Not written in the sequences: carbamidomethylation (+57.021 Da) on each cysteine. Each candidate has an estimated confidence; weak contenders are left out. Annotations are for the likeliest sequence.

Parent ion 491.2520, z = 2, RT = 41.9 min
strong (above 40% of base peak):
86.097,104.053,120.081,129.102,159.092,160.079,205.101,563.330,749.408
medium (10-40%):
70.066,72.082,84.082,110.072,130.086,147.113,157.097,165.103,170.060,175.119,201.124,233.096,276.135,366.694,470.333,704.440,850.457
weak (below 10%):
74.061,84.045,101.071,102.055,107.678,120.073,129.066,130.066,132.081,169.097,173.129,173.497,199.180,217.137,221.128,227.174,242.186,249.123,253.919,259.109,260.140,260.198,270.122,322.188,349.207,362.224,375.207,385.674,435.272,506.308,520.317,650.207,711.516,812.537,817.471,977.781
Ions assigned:
ion	m/z
y1	175.119
y2	322.188
y3	435.272
y4	506.308
y5	563.330
y6	749.408
y6²⁺	375.207
y7	850.457
b2	233.096
y6-NH3²⁺	366.694
a2	205.101
int GA-CO	101.071
int GA	129.066
imm T	74.061
imm L/I	86.097
imm M	104.053
imm F	120.081
imm W	159.092
Possible peptides:
1. MTWGALFR (confidence 0.99)
Modifications: none; Theoretical neutral mass: 980.4902 Da; Error: -0.8 ppm; Cleavages seen: 7 of 7; Species: Homo sapiens; Precursor neutral mass: 980.489 Da; Order not fixed by the main ion series: none

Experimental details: Sample: Homo sapiens. The sample: run type: fraction series; strain: Hep3B; material: cells; health: hepatocellular carcinoma; method: Q Exactive, data-dependent LC-MS/MS; fraction: fraction 20. Tandem mass spectra were obtained by HCD.